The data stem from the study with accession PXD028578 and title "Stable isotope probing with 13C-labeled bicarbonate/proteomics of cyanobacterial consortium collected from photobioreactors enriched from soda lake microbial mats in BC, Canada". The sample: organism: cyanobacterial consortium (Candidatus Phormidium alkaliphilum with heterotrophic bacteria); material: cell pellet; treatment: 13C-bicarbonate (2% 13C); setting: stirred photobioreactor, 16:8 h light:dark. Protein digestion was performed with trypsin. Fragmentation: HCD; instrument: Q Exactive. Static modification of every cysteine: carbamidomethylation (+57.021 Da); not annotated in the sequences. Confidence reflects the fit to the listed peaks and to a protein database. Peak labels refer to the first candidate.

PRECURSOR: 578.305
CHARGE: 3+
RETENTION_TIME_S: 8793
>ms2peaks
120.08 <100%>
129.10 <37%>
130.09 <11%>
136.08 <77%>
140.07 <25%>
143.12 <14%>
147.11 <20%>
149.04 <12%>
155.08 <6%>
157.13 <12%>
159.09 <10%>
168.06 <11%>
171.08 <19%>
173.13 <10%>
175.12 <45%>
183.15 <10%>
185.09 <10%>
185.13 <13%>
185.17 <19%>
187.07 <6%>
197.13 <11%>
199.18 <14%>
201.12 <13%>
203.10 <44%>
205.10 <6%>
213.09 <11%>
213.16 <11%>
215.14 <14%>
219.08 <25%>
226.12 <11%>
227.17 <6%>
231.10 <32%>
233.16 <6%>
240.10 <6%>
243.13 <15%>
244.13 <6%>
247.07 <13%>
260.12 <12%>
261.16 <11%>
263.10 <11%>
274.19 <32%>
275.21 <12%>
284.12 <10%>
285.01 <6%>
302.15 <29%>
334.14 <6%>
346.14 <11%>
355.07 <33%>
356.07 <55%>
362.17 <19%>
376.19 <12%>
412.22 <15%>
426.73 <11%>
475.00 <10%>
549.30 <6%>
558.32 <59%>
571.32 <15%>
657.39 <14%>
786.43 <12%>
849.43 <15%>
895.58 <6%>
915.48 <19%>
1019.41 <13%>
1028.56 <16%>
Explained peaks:
| m/z | ion |
|---|---|
| 147.11 | y1 |
| 275.21 | y2 |
| 558.32 | y5 |
| 657.39 | y6 |
| 786.43 | y7 |
| 915.48 | y8 |
| 1028.56 | y9 |
| 571.32 | y10++ |
| 231.10 | b2 |
| 129.10 | y1-H2O |
| 130.09 | y1-NH3 |
| 213.09 | b2-H2O |
| 203.10 | a2 |
| 284.12 | internal-PAD |
| 362.17 | internal-FDV |
| 412.22 | internal-PADK |
| 120.08 | immonium F |
Best match: TEFDVILEEVPADKK [0.99]
Molecular formula: C78H125N17O27 | Share of listed intensity explained: 38% | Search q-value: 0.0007 | Order not fixed by the main ion series: T1-E2, F3-V5, P11-D13